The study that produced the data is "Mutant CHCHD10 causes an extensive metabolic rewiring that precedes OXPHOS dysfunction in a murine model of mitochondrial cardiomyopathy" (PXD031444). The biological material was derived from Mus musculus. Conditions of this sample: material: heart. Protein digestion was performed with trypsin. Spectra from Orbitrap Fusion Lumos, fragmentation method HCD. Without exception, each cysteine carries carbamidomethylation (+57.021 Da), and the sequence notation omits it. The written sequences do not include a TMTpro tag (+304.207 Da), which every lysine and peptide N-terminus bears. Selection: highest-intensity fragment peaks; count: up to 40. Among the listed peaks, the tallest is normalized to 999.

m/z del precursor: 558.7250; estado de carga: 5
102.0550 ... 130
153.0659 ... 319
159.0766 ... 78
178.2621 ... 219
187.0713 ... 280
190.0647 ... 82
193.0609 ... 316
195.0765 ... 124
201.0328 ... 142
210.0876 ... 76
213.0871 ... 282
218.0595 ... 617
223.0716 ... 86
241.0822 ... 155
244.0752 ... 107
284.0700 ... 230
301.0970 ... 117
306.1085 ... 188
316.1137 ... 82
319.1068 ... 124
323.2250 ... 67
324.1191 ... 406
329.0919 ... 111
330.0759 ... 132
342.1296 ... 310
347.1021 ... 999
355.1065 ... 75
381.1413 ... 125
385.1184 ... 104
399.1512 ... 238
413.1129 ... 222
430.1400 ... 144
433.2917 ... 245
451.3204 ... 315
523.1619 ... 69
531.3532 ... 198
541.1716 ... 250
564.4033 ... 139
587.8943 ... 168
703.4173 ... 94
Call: AGKPVICATQMLESMIK
Probability correct: 0.90
PTMs: only the fixed ones
Formula: C104[13C]21H216N24[15N]6O33S3
Mass error: +1.8 ppm
Intensity explained: 15%
Cleavages seen: 5 of 16
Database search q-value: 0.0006
Protein match: Pyruvate kinase PKM (Pkm, P52480)
Residues: 320-336
Measured neutral mass: 2788.589 Da
Assignments: 102.06 is immonium E; 433.29 is b3²⁺; 451.32 is y1; 531.35 is b5²⁺; 564.40 is y2; 587.89 is b6²⁺